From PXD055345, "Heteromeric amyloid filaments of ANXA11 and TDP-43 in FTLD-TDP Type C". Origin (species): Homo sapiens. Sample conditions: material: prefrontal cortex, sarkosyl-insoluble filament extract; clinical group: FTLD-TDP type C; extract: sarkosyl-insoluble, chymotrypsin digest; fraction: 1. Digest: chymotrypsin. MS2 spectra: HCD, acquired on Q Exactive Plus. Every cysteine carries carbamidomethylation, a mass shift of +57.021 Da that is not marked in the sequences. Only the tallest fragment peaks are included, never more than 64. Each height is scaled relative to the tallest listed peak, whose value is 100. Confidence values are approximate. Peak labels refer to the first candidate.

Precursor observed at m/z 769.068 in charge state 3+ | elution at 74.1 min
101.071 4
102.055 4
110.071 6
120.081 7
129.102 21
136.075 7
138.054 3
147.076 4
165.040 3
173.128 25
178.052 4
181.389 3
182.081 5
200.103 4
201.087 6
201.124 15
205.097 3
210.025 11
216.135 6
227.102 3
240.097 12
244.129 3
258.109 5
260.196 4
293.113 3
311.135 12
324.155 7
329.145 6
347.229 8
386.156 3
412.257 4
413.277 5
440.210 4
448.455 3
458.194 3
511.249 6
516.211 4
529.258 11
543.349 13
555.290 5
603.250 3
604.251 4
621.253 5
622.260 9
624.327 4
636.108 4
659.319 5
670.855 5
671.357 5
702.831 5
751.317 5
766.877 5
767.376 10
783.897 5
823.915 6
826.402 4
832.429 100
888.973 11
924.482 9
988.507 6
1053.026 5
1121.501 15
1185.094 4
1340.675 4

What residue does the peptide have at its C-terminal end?
It is leucine or isoleucine (L/I).

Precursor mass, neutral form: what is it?
With 1.00728 as the proton mass, (m/z − 1.00728) × 3 = 2304.182 Da.

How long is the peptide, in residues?
Residues: 21.

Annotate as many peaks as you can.
260.196 -> y2 +KL | 347.229 -> y3 +S | 543.349 -> y5 +PV | 670.855 -> y12(2+) | 783.897 -> y14(2+) +PE | 832.429 -> y15(2+) +P | 888.973 -> y16(2+) +L | 924.482 -> y17(2+) +A | 988.507 -> y18(2+) +Q | 1053.026 -> y19(2+) +E | 201.124 -> b2 +SL | 529.258 -> b5 +EQA | 823.915 -> y15-NH3(2+) | 440.210 -> b4-H2O | 511.249 -> b5-H2O | 624.327 -> b6-H2O | 173.128 -> a2 | 200.103 -> QA internal | 201.087 -> AE internal | 216.135 -> SK internal | 227.102 -> PE internal | 240.097 -> EQ-H2O internal | 258.109 -> EQ internal | 311.135 -> EQA-H2O internal | 324.155 -> PPE internal | 329.145 -> EQA internal | 412.257 -> PVSK internal | 101.071 -> imm Q | 102.055 -> imm E | 671.357 -> y12(2+)+i

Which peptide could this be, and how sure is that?
SLEQALPPEPKEENAEPVSKL
Assignment confidence: 99%

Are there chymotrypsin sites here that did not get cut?
1, on the C-terminal side of L2.

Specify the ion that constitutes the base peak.
The ion y15(2+) accounts for m/z 832.429: the last 15 residues (PPEPKEENAEPVSKL), charge 2+.

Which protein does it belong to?
FAS-associated factor 1 (FAF1, Q9UNN5), residues 556 to 576.